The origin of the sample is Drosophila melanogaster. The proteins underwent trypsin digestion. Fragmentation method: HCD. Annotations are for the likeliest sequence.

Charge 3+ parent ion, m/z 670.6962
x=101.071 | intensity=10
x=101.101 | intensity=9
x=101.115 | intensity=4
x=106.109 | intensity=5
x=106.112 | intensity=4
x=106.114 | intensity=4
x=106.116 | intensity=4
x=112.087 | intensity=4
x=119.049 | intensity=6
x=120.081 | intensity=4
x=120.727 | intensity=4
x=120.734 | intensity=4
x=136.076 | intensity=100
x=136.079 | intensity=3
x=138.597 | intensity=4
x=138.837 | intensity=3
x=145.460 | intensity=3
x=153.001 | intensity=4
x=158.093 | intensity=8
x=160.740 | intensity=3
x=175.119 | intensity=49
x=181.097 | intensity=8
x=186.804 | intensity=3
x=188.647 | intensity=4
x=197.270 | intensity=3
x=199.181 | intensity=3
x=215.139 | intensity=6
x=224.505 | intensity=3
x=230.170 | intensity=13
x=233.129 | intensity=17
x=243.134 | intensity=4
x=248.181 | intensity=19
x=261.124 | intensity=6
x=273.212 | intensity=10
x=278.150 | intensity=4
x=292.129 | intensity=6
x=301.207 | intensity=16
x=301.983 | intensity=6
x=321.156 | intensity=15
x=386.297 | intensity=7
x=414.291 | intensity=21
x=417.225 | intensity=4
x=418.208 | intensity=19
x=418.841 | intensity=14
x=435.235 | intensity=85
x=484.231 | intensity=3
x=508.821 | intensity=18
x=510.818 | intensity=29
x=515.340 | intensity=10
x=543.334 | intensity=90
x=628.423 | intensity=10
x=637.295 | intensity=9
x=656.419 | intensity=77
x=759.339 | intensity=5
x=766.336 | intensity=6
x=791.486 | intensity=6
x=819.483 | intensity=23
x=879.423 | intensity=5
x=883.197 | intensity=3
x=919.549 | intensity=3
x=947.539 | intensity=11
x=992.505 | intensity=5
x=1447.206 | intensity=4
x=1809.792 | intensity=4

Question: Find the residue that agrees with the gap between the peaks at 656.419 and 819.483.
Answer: Gap: 163.064 | Match: tyrosine (Y) | Residue mass: 163.063

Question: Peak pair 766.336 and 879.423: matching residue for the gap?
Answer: The observed gap, 113.087, agrees with the residue mass of leucine or isoleucine (L/I), 113.084.

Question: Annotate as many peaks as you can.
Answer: 101.071 = imm. Q; 112.087 = imm. R-17; 136.076 = imm. Y; 158.093 = y1-17; 175.119 = y1; 215.139 = int. IE-28; 230.170 = intact tag; 233.129 = int. PY-28; 243.134 = int. IE; 261.124 = int. PY; 273.212 = a1; 292.129 = int. YQ; 301.207 = b1; 321.156 = y2-17; 386.297 = a2; 414.291 = b2; 417.225 = y3-18; 418.208 = y3-17; 435.235 = y3; 515.340 = a3; 543.334 = b3; 628.423 = a4; 637.295 = y5; 656.419 = b4; 766.336 = y6; 791.486 = a5; 819.483 = b5; 879.423 = y7; 919.549 = a6; 947.539 = b6; 992.505 = y8

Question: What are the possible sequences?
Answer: (+229.16)-AIELYQALLESDPYR (prob. 99%)

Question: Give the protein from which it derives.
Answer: Cyclosome subunit 8 (cdc23-RA, B8A417), residues 278 to 292 (not unique: other genes encoding it, 1).

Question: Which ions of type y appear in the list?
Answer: y1, y3, y5, y6, y7 and y8.